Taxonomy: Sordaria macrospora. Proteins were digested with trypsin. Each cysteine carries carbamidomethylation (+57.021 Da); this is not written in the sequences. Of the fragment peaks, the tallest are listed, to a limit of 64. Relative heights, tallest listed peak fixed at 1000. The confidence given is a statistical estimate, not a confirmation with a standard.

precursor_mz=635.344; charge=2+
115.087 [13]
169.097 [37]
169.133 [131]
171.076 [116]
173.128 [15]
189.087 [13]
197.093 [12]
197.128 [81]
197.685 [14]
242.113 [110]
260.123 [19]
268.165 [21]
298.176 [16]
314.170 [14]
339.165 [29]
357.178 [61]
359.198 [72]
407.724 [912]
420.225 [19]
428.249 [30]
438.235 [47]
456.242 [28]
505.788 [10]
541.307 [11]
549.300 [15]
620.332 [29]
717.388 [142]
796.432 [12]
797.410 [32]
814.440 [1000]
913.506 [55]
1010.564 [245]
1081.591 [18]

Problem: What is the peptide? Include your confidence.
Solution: TSAPVPPAATTTR, 0.99

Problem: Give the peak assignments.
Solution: {"y5": 549.300, "y6": 620.332, "y7": 717.388, "y7^2": 359.198, "y8": 814.440, "y8^2": 407.724, "y9": 913.506, "y10": 1010.564, "y10^2": 505.788, "y11": 1081.591, "y11^2": 541.307, "b2": 189.087, "b3": 260.123, "b4": 357.178, "b5": 456.242, "y8-H2O": 796.432, "y8-NH3": 797.410, "b2-H2O": 171.076, "b3-H2O": 242.113, "b4-H2O": 339.165, "b5-H2O": 438.235, "a5": 428.249, "int. AP": 169.097, "int. PV-CO": 169.133, "int. PV": 197.128, "int. APV": 268.165}

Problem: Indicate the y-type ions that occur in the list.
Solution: y5, y6, y7, y8, y9, y10 and y11.

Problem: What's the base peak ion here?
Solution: Peak at m/z 814.440, assigned y8: the last 8 residues (PPAATTTR), charge 1+.

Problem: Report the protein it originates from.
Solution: Uncharacterized protein (SMACR_04354, A0A8S9A6F9), residues 56 to 68.